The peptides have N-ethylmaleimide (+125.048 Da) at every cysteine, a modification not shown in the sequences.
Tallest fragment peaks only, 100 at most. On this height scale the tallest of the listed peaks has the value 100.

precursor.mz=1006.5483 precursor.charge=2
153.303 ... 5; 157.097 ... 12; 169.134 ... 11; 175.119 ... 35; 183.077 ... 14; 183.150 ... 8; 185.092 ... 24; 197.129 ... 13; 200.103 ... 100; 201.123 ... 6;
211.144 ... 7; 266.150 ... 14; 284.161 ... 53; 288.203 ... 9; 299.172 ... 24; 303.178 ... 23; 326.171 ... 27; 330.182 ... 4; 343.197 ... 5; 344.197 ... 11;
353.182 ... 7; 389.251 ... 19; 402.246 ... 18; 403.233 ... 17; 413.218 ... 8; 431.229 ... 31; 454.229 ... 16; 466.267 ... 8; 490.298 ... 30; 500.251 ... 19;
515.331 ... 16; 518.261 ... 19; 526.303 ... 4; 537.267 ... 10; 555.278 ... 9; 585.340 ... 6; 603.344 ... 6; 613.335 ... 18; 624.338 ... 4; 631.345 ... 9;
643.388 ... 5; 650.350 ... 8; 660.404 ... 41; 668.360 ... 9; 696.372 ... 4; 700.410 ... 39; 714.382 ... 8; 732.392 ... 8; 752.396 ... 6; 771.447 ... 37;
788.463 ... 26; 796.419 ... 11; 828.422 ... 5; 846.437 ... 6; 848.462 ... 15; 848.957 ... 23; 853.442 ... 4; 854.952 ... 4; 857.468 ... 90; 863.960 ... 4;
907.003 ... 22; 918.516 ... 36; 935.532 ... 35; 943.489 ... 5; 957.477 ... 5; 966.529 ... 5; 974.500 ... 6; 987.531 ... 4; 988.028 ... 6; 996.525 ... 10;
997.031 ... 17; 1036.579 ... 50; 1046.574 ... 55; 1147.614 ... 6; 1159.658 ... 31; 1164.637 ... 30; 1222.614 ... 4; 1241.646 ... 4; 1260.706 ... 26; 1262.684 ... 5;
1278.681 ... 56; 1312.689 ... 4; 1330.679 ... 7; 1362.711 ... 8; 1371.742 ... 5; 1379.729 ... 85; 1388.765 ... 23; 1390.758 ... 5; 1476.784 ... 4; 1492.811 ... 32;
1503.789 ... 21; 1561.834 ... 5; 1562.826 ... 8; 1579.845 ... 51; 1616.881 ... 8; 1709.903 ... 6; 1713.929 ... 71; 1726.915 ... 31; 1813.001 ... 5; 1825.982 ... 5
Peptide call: AQVPLDQTIQFAGQLVQR
Match probability: 0.99
Other possibilities: none
Modifications: none; Molecular formula: C89H146N26O27; Precursor mass error: -1.5 ppm; Intensity explained: 48%; Cleavages seen: 16 of 17; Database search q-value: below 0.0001; Observed mass: 2011.082 Da; Stretches of unproven order: A1-Q2
Explained peaks:
- b2, 200.103
- y15²⁺, 857.468
- y15, 1713.929
- y9, 1046.574
- y6, 700.410
- y7, 771.447
- y8, 918.516
- y1, 175.119
- y10, 1159.658
- internal PLD, 326.171
- y11, 1260.706
- b3, 299.172
- y12, 1388.765
- y2, 303.178
- y15-NH3²⁺, 848.957
- y16²⁺, 907.003
- y13, 1503.789
- y3, 402.246
- internal PLDQ, 454.229
- y4, 515.331
- y15-H2O²⁺, 848.462
- b2-NH3, 183.077
- internal VP, 197.129
- internal VP-CO, 169.134
- internal PLDQTI, 668.360
- internal PLDQT, 555.278
- y14, 1616.881
- internal PL-CO, 183.150
- internal PL, 211.144
- b7, 752.396
- y5, 643.388
- y12-NH3, 1371.742
- b9, 966.529
- internal QTI, 343.197
- y16, 1813.001
- b12, 1312.689
- b8, 853.442
- b11, 1241.646
- b6, 624.338

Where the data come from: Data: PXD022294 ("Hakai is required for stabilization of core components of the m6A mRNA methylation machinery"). Taxon: Drosophila melanogaster. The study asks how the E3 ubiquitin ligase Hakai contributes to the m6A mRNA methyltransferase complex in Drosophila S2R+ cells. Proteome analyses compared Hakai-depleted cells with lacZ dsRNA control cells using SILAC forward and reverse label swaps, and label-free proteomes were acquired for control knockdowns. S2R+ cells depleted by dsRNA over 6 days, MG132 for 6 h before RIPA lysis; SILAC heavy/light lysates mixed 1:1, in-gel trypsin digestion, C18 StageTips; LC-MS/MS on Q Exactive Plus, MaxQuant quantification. Experimental condition: strain: S2R+; material: cells; genotype: control knockdown (lacZ dsRNA). The peptides result from digestion with trypsin. Instrument: Q Exactive Plus; fragmentation: HCD.